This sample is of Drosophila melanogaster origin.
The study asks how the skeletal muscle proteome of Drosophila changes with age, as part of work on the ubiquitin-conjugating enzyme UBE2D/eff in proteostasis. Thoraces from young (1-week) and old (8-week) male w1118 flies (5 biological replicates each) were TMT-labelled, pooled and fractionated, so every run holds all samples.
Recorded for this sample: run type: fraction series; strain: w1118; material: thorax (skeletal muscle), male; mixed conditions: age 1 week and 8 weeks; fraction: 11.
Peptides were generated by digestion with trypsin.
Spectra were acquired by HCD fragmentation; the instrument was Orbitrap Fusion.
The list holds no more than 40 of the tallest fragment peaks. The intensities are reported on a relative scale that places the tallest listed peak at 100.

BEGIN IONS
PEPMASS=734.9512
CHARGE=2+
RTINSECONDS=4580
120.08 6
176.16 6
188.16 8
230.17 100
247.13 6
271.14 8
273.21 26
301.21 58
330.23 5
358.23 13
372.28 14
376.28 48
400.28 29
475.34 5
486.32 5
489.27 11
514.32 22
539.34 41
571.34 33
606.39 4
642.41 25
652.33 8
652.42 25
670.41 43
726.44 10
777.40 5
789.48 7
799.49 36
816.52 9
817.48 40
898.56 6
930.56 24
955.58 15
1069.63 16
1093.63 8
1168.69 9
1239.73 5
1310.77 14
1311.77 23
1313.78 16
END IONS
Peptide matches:
* [+229.1629]-AVNGVFLYK[+229.1629] - secure
Share of listed intensity explained: 83%
Backbone bonds with an ion: 8 of 8
Measured neutral mass: 1467.888 Da
Stretches of unproven order: none
Fragment ions: 376.28: y1 +K[+229.1629] | 539.34: y2 +Y | 652.42: y3 +L | 799.49: y4 +F | 898.56: y5 +V | 955.58: y6 +G | 1069.63: y7 +N | 1168.69: y8 +V | 301.21: b1 +[+229.1629]-A | 400.28: b2 +V | 514.32: b3 +N | 571.34: b4 +G | 670.41: b5 +V | 817.48: b6 +F | 930.56: b7 +L | 1093.63: b8 +Y | 273.21: a1 | 372.28: a2 | 486.32: a3 | 642.41: a5 | 789.48: a6 | 726.44: parent-NH3++ | 271.14: internal-VNG | 120.08: immonium F | 230.17: cleaved tag